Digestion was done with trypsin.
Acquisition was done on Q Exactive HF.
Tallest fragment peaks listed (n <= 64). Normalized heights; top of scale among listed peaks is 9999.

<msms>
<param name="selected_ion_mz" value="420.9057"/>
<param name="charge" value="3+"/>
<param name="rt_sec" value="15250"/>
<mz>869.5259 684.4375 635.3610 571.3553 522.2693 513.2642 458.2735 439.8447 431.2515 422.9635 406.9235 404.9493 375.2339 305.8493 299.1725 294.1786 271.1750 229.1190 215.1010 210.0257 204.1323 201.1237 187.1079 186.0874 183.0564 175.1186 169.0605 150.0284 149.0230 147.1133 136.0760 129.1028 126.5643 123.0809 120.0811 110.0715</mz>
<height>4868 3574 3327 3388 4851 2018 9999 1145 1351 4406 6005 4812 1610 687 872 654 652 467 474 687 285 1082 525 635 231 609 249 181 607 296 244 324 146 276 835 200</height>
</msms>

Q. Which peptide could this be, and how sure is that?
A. VDIGQILM(ox)SIR - 0.99

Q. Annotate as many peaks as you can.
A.
m/z 175.1186: y1
m/z 187.1079: a2
m/z 215.1010: b2
m/z 271.1750: y2-NH3
m/z 299.1725: internal-IGQ
m/z 375.2339: y3
m/z 458.2735: y4-CH4SO
m/z 513.2642: b5
m/z 522.2693: y4
m/z 571.3553: y5-CH4SO
m/z 684.4375: y6-CH4SO

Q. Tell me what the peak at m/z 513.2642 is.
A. The peak at m/z 513.2642 is assigned to b5, which represents the first 5 residues (VDIGQ), charge 1+.

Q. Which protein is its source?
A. 60S ribosomal protein L10, putative (BN1205_082480, B9PTX0, Toxoplasma gondii), residues 129 to 139.